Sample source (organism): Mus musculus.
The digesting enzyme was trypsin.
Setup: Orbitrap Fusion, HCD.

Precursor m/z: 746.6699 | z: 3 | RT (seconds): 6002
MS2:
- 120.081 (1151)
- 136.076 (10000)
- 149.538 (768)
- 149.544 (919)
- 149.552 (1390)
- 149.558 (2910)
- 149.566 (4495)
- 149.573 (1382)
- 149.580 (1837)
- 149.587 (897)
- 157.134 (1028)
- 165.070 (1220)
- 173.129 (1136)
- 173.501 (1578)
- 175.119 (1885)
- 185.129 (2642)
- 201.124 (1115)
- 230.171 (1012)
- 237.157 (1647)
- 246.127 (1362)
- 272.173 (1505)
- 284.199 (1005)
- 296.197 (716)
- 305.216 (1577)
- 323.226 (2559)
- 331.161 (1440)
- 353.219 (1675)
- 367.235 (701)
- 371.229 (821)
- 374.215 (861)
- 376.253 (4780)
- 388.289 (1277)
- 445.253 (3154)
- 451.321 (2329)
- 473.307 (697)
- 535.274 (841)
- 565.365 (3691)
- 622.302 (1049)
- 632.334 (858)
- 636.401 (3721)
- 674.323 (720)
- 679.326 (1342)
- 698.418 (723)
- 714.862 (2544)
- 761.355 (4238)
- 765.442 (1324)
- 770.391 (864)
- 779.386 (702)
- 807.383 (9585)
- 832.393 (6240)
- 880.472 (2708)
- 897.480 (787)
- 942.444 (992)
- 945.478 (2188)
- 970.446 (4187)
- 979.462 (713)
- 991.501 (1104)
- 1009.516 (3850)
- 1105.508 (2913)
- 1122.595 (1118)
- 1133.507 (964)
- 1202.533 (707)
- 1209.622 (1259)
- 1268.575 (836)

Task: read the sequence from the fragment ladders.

A precursor at m/z 746.6699 with charge 3+ means a neutral mass of 2236.988 Da.

The y ladder begins at 19.018 (water plus a proton) and is read from the C-terminus:
y1 175.119: +156.101 = R
y 374.215: +199.096 = a gap that could be A + Q
y 445.253: +71.038 = A
y 674.323: +229.070 = a gap that could be D + N
y 761.355: +87.032 = S
y 832.393: +71.038 = A
y 945.478: +113.085 = L/I
y 1105.508: +160.030 = C(+57.02)
y 1268.575: +163.067 = Y
Last y ion to MH+: 969.42 = residues left unassigned

For the b series, read from the N-terminus and start from a proton (1.007):
b2 535.274: +534.267 = a mass that would fit D + D, after taking off the terminal +304.21
b3 622.302: +87.028 = S
b4 679.326: +57.024 = G
b5 807.383: +128.057 = Q
b6 970.446: +163.063 = Y
b7 1133.507: +163.061 = Y

Combined: <gap 534.267>SGQYYC[+57.0215]LAS<gap 229.070>A<gap 199.096>R. These steps give only the mass of each gap. Mass does not tell L from I, so L stands for either.

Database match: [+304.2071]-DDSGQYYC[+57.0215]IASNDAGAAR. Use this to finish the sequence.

- [+304.2071]-DD: calculated 534.261, observed 534.267
- ND: calculated 229.070, observed 229.070
- GAA: calculated 199.096, observed 199.096
The peptide's calculated mass is 2236.998 Da.

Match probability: 0.90
Marked peaks:
- imm(Y), 136.076
- y1, 175.119
- tag ion, 305.216
- y4, 374.215
- y5, 445.253
- b2, 535.274
- b3, 622.302
- y7, 674.323
- b4, 679.326
- y8, 761.355
- a5, 779.386
- b5, 807.383
- y9, 832.393
- y10, 945.478
- b6, 970.446
- y11, 1105.508
- b7, 1133.507
- y12, 1268.575